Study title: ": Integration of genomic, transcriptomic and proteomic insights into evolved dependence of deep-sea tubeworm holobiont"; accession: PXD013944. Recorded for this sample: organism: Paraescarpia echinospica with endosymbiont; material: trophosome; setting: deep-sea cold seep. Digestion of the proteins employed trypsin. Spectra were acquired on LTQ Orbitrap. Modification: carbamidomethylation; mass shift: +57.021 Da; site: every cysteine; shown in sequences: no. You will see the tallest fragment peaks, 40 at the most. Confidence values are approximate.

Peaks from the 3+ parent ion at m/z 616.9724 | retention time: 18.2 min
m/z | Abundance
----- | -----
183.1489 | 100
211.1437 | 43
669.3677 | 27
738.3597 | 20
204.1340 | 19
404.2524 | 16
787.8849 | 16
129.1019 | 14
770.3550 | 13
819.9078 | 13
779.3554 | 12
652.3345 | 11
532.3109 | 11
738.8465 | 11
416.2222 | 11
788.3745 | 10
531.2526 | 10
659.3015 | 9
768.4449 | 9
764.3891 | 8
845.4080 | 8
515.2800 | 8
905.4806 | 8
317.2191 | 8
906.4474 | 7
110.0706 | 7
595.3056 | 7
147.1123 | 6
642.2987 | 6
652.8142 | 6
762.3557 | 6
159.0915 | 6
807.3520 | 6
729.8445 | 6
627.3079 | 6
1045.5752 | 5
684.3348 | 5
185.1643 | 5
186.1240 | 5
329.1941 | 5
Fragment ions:
ion	m/z
a2	183.15
b2	211.14
y6	669.37
y15-CH4SO^2+	738.36
y2	204.13
y4	404.25
y1-H2O	129.10
y15^2+	770.36
b9-H2O	779.36
y6-NH3	652.33
y5	532.31
b13^2+	659.30
y7	768.44
y5-NH3	515.28
y8	905.48
y3	317.22
imm(H)	110.07
y12-CH4SO^2+	595.31
y1	147.11
y12^2+	627.31
y13^2+	684.33
y2-H2O	186.12
Ranked matches:
1) PIVGDNGSGM(+15.99)HVHQSLGK (prob. 98%)
Modified residues: oxidation on M10
Elemental formula: C77H125N25O26S
Matched intensity: 72%